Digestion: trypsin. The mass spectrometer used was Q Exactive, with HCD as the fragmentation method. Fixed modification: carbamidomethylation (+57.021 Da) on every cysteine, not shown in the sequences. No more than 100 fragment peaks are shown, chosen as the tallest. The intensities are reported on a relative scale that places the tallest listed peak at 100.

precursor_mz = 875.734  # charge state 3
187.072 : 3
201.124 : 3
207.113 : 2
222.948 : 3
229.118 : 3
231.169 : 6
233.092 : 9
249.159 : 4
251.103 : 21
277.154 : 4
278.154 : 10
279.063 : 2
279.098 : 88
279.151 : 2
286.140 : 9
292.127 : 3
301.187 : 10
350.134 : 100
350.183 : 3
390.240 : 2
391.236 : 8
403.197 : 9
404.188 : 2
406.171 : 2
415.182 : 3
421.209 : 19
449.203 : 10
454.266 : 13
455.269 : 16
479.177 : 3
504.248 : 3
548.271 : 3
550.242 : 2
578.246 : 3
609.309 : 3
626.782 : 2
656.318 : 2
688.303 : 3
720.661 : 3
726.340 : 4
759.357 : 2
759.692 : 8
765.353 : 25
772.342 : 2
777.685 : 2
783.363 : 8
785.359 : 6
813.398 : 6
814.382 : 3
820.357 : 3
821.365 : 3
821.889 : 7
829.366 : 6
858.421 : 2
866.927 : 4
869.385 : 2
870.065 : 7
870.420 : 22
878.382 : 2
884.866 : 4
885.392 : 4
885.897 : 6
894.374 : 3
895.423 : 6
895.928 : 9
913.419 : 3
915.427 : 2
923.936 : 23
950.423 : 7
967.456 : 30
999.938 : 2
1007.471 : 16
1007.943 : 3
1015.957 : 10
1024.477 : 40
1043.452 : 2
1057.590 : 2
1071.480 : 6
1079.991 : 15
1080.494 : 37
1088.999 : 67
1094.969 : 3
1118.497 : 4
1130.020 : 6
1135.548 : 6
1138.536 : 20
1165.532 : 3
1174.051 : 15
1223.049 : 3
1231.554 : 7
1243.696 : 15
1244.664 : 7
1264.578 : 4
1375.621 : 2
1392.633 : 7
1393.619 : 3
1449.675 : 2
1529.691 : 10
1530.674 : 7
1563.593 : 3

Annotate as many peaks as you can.
y(2) (278.154); y(3) (391.236); y(5) (609.309); y(7) (813.398); y(8) (870.420); y(9) (1007.471); y(9)(2+) (504.248); y(10) (1135.548); y(11) (1264.578); y(12) (1392.633); y(13) (1529.691); y(13)(2+) (765.353); y(14)(2+) (821.889); y(15)(2+) (895.423); y(16)(2+) (923.936); y(17)(2+) (967.456); y(18)(2+) (1024.477); y(19)(2+) (1088.999); y(20)(2+) (1138.536); y(20)(3+) (759.357); y(21)(2+) (1174.051); y(22)(2+) (1231.554); b(2) (279.098); b(3) (350.134); b(4) (449.203); b(5) (578.246); b(15)(2+) (878.382); y(12)-NH3 (1375.621); y(12)-NH3(2+) (688.303); y(16)-NH3(2+) (915.427); y(18)-NH3(2+) (1015.957); y(19)-H2O(2+) (1079.991); y(19)-NH3(2+) (1080.494); y(20)-NH3(2+) (1130.020); y(22)-NH3(2+) (1223.049); b(15)-H2O(2+) (869.385); b(18)-H2O(2+) (999.938); b(19)-H2O(2+) (1043.452); a(2) (251.103); a(4) (421.209); precursor-NH3(3+) (870.065); DA internal (187.072); VE-CO internal (201.124); VE internal (229.118); DAV internal (286.140); SGF internal (292.127); NSGF internal (406.171); DAVE internal (415.182); y(15)(2+) M+1 (895.928)

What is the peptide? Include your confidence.
YDAVENSGFIHQEQHGGFSMLMK
P(correct): 0.99